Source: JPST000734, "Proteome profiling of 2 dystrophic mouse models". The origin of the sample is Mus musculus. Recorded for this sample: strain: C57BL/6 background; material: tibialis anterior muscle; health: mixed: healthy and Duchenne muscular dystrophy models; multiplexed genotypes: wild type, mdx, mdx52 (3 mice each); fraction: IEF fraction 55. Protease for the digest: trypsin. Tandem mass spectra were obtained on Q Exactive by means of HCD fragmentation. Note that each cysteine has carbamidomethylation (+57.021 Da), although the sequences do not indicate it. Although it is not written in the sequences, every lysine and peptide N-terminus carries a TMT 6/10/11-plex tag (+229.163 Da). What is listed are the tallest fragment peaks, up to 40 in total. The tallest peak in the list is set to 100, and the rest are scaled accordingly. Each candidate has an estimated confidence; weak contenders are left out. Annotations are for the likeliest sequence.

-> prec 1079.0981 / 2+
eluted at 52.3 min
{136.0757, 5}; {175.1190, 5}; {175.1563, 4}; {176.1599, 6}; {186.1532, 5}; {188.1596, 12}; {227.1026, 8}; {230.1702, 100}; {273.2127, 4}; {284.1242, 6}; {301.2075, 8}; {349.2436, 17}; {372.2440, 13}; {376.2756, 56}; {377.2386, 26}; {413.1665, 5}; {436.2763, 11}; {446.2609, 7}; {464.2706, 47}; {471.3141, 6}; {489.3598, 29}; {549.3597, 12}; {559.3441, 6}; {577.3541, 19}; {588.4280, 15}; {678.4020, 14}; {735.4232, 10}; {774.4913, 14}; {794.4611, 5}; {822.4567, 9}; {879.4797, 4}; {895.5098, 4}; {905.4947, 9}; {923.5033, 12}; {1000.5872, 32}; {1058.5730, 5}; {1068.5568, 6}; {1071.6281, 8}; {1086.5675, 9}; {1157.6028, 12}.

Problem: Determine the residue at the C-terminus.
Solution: K, that is, lysine.

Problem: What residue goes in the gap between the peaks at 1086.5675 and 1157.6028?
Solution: A difference of 71.0353 is observed; it matches alanine (A), residue mass 71.0371.

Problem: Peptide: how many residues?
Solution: It contains 16 residues.

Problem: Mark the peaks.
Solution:
376.28	y(1) +K
489.36	y(2) +L
588.43	y(3) +V
774.49	y(5) +GE
1000.59	y(7) +PE
1071.63	y(8) +A
377.24	b(1) +F
464.27	b(2) +S
577.35	b(3) +I
678.40	b(4) +T
735.42	b(5) +G
822.46	b(6) +S
923.50	b(7) +T
1086.57	b(8) +Y
1157.60	b(9) +A
446.26	b(2)-H2O
559.34	b(3)-H2O
905.49	b(7)-H2O
1068.56	b(8)-H2O
349.24	a(1)
436.28	a(2)
549.36	a(3)
794.46	a(6)
895.51	a(7)
1058.57	a(8)
227.10	PE internal
284.12	PEG internal
413.17	PEGE internal
136.08	immonium Y
230.17	intact tag

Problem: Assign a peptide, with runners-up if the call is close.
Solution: FSITGSTYAPEGEVLK
Estimated probability: 0.99
Also possible: none in contention

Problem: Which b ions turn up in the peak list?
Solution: b1, b2, b3, b4, b5, b6, b7, b8 and b9.

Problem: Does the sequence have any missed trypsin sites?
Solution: Missed cleavages: none.

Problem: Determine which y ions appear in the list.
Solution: y1, y2, y3, y5, y7 and y8.